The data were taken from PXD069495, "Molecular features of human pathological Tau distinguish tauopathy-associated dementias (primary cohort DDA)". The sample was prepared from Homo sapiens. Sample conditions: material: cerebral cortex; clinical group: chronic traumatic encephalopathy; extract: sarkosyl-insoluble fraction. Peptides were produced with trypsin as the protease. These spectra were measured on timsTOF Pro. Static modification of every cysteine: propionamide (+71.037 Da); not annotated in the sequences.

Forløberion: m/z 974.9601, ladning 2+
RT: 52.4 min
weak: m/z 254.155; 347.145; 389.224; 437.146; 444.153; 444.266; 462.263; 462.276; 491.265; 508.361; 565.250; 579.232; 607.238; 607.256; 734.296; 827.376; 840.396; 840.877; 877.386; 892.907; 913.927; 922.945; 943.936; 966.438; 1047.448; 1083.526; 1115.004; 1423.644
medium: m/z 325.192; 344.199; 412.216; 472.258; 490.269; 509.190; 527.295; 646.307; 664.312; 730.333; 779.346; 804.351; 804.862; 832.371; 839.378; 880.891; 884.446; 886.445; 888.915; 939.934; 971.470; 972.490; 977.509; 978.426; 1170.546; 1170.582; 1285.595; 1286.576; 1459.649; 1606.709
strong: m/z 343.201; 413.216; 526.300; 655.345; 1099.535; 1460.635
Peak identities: 413.216 y3; 526.300 y4; 655.345 y5; 884.446 y7; 971.470 y8; 1099.535 y9; 1170.582 y10; 1285.595 y11; 1459.649 y12; 730.333 y12^2; 1606.709 y13; 839.378 y14^2; 888.915 y15^2; 343.201 b4; 490.269 b5; 664.312 b6; 779.346 b7; 978.426 b9; 1423.644 b13; 254.155 b3-H2O; 325.192 b4-H2O; 472.258 b5-H2O; 646.307 b6-H2O; 832.371 b8-H2O; 1047.448 b10-H2O; 892.907 b16-H2O^2; 966.438 precursor-NH3^2; 437.146 internal-FCD
Potential peptides: {"ATVAFCDAQSTQEIHEK": "high, 99%"}
Theoretical neutral mass: 1947.8996 Da
Share of listed intensity explained: 60%
Backbone bonds with an ion: 12 of 16
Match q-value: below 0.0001
Peptide ends: one end was not made by the enzyme
Order taken from the database: A1-T2, T11-Q12, H15-K17